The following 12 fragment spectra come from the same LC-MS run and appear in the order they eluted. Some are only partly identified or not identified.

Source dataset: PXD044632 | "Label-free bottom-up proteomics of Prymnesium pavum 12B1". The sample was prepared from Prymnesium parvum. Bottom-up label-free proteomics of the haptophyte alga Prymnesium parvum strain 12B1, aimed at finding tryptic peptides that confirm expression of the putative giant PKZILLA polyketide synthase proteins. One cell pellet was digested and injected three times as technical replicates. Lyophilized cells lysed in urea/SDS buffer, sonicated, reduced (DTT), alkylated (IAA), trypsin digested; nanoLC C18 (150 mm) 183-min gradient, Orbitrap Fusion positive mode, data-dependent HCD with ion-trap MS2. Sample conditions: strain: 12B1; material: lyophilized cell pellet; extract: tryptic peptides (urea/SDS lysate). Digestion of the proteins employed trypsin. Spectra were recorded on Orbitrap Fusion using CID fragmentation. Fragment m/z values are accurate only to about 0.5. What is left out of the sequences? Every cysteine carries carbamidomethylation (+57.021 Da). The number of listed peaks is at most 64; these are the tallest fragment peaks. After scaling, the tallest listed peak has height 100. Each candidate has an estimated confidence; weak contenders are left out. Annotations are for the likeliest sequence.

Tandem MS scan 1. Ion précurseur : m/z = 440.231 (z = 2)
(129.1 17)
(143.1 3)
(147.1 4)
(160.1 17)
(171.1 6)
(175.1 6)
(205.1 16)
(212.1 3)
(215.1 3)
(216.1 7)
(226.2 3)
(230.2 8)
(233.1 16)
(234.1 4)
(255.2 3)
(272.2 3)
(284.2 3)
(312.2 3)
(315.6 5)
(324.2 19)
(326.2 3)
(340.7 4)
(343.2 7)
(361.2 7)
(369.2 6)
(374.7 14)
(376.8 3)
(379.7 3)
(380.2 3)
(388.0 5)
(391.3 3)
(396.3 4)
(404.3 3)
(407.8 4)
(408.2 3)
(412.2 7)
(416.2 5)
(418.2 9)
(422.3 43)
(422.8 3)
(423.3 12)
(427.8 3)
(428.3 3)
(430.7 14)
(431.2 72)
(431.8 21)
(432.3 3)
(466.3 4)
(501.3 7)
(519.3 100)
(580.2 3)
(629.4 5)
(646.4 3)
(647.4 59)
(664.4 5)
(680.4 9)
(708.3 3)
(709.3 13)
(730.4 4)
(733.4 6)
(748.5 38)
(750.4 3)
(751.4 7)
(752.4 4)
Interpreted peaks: 147.1 is y1+, 234.1 is y2+, 422.3 is y4+, 519.3 is y5+, 647.4 is y6+, 748.5 is y7+, 374.7 is y7++, 233.1 is b2+, 361.2 is b3+, 646.4 is b6+, 733.4 is b7+, 129.1 is y1-H2O+, 404.3 is y4-H2O+, 501.3 is y5-H2O+, 730.4 is y7-H2O+, 215.1 is b2-H2O+, 343.2 is b3-H2O+, 205.1 is a2+, 431.2 is precursor-H2O++
Interpretation: MTKPSTSK - 0.95
Backbone bonds with an ion: 6 of 7
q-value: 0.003
Species: Prymnesium parvum
Residues the ladder does not order: S5-T6

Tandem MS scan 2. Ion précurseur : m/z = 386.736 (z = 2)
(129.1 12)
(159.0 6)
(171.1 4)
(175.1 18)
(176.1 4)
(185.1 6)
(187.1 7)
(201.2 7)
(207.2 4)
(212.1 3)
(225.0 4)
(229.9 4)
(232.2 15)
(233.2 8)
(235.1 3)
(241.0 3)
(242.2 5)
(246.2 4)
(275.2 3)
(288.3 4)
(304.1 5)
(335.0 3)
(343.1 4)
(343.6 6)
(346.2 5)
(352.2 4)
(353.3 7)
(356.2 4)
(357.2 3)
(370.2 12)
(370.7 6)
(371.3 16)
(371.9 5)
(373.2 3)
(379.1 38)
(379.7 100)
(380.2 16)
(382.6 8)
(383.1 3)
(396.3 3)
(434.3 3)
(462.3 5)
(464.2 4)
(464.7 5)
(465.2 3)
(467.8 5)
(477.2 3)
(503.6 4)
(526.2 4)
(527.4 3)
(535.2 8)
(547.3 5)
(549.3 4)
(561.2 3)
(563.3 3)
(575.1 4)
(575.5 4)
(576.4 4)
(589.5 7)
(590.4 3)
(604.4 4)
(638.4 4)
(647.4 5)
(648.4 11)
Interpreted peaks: -
Interpretation: unknown

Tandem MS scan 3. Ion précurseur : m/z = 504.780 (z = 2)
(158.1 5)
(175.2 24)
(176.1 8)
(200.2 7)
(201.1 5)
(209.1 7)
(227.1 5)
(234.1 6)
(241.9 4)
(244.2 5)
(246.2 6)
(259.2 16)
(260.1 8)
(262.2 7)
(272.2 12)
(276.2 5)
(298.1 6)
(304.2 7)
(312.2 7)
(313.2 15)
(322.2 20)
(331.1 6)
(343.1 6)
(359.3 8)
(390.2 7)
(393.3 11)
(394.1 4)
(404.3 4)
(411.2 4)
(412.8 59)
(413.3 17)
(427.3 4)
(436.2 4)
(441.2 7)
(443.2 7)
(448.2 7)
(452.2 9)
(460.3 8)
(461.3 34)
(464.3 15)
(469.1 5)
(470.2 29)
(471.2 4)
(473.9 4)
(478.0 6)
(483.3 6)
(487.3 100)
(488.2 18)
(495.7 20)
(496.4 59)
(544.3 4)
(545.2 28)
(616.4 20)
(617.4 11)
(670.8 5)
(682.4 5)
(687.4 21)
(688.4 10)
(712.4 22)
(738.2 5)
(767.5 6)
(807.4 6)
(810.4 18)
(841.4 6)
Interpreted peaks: 175.2 is y1+, 262.2 is y2+, 545.2 is y5+, 616.4 is y6+, 687.4 is y7+, 412.8 is y8++, 322.2 is b3+, 393.3 is b4+, 464.3 is b5+, 158.1 is y1-NH3+, 244.2 is y2-H2O+, 807.4 is y8-NH3+, 304.2 is b3-H2O+, 495.7 is precursor-H2O++, 688.4 is y7+ iso1
Interpretation: LAHAAPVSSR - 0.99
Backbone bonds with an ion: 6 of 9
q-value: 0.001
Residues the ladder does not order: L1-A2, P6-S8

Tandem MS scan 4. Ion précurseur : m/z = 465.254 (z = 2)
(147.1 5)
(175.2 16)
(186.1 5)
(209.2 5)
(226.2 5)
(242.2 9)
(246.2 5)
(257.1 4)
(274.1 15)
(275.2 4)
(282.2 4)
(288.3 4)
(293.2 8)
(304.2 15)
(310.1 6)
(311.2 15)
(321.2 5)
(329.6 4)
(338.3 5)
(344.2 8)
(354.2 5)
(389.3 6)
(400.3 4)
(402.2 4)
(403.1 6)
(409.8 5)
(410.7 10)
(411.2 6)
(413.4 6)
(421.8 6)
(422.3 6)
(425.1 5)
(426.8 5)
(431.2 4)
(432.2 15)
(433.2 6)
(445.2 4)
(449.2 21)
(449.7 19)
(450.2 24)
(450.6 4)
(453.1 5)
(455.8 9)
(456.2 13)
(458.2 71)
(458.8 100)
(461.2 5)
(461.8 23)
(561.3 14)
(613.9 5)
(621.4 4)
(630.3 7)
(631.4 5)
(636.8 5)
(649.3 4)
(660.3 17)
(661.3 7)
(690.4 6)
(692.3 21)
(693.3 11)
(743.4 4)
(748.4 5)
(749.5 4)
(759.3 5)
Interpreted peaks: -
Interpretation: no confident match

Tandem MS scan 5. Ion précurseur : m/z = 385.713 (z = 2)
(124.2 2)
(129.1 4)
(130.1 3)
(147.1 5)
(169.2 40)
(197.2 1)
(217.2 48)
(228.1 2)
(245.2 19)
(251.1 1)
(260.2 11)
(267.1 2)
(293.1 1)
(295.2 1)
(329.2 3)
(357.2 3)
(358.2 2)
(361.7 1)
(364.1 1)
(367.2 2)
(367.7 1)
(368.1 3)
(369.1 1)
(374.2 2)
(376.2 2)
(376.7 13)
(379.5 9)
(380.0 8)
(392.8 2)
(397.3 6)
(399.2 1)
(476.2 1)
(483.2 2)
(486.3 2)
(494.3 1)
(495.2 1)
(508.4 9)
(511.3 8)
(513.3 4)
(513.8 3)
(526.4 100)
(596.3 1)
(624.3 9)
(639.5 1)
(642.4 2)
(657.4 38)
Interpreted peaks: -
Interpretation: no reliable match

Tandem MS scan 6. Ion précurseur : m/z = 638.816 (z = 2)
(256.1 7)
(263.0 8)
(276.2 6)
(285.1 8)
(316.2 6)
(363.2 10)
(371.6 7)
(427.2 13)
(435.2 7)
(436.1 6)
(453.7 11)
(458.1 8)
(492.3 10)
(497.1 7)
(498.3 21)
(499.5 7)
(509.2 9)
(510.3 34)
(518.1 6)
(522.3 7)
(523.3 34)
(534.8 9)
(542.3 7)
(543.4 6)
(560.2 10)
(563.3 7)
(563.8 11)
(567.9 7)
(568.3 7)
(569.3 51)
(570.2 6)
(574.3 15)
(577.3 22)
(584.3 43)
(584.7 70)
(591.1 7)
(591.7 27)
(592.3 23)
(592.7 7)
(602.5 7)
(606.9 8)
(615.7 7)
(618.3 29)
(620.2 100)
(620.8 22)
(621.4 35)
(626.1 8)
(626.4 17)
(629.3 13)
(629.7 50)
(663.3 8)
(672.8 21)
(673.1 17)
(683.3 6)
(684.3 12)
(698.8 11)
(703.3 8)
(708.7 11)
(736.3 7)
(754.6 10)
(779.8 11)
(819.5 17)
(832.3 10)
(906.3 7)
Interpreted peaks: -
Interpretation: unknown

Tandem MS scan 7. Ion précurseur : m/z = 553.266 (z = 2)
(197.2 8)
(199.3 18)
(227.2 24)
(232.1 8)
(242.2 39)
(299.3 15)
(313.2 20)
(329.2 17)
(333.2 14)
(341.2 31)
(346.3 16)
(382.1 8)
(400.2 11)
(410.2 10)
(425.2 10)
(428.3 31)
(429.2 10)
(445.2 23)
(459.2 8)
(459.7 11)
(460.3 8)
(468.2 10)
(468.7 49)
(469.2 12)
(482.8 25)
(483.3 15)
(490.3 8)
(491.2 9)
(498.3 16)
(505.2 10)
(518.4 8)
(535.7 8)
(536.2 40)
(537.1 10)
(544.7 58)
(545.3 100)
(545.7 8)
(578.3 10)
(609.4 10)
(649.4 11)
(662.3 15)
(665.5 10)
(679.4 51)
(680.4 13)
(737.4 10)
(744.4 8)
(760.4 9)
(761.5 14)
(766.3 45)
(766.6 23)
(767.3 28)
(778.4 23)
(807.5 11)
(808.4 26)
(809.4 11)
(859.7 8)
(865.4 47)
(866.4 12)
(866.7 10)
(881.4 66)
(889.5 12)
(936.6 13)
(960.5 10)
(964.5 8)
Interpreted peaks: -
Interpretation: none found

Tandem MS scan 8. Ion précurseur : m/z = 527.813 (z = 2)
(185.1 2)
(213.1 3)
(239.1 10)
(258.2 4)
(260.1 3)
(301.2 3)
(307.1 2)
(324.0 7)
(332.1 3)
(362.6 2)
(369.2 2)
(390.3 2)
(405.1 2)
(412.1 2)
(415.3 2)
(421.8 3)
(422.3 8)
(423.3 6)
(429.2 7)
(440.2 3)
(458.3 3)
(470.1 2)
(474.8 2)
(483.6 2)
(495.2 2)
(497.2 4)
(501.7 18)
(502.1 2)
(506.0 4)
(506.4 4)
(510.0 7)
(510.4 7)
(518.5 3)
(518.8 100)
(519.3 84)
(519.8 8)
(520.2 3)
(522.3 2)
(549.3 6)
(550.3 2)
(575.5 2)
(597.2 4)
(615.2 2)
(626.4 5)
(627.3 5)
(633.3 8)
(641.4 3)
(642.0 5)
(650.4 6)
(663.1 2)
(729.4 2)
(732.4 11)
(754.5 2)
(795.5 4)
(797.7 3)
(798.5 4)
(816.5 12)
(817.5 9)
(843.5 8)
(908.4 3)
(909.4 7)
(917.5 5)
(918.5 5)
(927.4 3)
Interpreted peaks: 260.1 is y2+, 816.5 is y8+, 917.5 is y9+, 239.1 is b2+, 795.5 is b8+, 908.4 is b9+, 798.5 is y8-H2O+, 522.3 is b5-H2O+, 518.8 is precursor-H2O++
Interpretation: HTSTLIAALK - 0.80

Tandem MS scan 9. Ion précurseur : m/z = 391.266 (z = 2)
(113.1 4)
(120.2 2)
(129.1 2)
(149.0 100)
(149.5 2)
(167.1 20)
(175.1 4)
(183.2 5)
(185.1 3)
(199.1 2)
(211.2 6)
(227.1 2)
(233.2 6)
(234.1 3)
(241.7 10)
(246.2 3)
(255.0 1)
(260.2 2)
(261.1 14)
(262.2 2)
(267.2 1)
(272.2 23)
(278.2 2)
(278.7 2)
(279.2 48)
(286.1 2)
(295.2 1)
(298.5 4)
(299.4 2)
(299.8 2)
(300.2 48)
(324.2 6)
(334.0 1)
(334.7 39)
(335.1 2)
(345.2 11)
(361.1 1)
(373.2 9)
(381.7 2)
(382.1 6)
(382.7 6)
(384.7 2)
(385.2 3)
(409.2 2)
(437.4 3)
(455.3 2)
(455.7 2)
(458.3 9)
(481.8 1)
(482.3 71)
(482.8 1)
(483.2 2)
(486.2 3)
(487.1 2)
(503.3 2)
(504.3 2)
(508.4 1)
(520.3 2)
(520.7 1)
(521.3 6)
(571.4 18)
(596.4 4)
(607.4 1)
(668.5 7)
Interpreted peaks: 175.1 is y1+, 345.2 is y3+, 458.3 is y4+, 571.4 is y5+, 668.5 is y6+, 334.7 is y6++, 211.2 is b2+, 324.2 is b3+, 437.4 is b4+, 183.2 is a2+
Interpretation: IPLIIGR - 0.50; alternatively LPLLVAR - 0.10
The fragments do not clearly separate these candidates.

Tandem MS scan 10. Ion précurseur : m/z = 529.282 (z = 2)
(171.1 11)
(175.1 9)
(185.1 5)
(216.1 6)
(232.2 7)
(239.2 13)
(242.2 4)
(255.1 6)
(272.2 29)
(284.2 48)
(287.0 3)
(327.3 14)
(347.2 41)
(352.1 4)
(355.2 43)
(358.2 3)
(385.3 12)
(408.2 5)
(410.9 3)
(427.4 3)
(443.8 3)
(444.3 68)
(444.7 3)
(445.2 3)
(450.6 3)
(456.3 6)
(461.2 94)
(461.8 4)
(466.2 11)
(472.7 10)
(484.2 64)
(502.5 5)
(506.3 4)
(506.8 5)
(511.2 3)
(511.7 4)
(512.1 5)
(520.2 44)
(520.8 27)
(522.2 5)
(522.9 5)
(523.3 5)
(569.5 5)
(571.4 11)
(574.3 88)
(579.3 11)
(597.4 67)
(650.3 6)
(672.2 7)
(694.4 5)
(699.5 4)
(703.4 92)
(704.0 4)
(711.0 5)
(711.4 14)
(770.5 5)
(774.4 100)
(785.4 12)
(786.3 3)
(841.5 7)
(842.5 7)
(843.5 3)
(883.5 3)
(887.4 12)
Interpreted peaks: 175.1 is y1+, 272.2 is y2+, 385.3 is y3+, 571.4 is y4+, 699.5 is y5+, 770.5 is y6+, 841.5 is y7+, 216.1 is b2+, 358.2 is b4+, 785.4 is b7+, 255.1 is y2-NH3+, 520.2 is precursor-H2O++, 786.3 is b7+ iso1
Interpretation: TNAAQWLPR selected as M+1 - 0.80

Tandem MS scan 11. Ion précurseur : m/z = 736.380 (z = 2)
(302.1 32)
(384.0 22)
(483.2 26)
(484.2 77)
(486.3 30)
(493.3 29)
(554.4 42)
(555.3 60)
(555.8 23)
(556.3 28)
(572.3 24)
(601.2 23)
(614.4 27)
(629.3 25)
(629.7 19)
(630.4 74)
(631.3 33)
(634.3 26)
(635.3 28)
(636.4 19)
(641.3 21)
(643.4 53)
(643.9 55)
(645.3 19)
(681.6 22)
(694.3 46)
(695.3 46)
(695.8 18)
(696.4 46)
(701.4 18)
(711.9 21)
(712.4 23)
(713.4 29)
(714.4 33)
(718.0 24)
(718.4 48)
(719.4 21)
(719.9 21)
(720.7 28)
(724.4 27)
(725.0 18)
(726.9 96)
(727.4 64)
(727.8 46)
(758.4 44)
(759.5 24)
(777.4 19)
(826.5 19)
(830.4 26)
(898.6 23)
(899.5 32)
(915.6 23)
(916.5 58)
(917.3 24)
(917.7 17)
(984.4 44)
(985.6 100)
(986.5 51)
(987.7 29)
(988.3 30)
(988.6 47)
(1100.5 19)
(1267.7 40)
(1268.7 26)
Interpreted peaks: -
Interpretation: no confident match

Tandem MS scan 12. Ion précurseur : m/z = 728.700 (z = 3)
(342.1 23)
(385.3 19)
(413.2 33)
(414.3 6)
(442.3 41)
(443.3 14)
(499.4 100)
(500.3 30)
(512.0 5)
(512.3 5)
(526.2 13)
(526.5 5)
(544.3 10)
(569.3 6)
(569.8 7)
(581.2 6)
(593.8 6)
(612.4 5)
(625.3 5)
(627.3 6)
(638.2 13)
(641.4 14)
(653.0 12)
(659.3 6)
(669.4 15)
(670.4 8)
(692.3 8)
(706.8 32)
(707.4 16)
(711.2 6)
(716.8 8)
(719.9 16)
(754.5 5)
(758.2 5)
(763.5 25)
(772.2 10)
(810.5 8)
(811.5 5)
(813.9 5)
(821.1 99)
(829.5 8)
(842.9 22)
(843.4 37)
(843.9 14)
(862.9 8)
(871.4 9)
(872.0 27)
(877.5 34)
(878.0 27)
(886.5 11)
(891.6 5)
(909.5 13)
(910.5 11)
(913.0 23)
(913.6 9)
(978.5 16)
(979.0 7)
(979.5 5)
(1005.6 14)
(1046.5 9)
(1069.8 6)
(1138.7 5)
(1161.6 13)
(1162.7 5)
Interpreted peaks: 706.8 is y13++, 763.5 is y14++, 821.1 is y15++, 877.5 is y16++, 913.0 is y17++, 978.5 is y18++, 653.0 is y18+++, 544.3 is b5+, 659.3 is b6+, 772.2 is b7+, 1005.6 is b19++, 669.4 is y6-NH3+, 909.5 is y8-H2O+, 342.1 is b3-H2O+, 413.2 is b4-H2O+, 526.2 is b5-H2O+, 641.4 is b6-H2O+, 414.3 is b4-H2O+ iso1, 670.4 is y6-NH3+ iso1
Interpretation: EVMALDLPVSDSQLTSVSHR - 0.90
Backbone bonds with an ion: 7 of 19
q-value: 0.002
Species: Prymnesium parvum
Residues the ladder does not order: E1-V2, P8-H19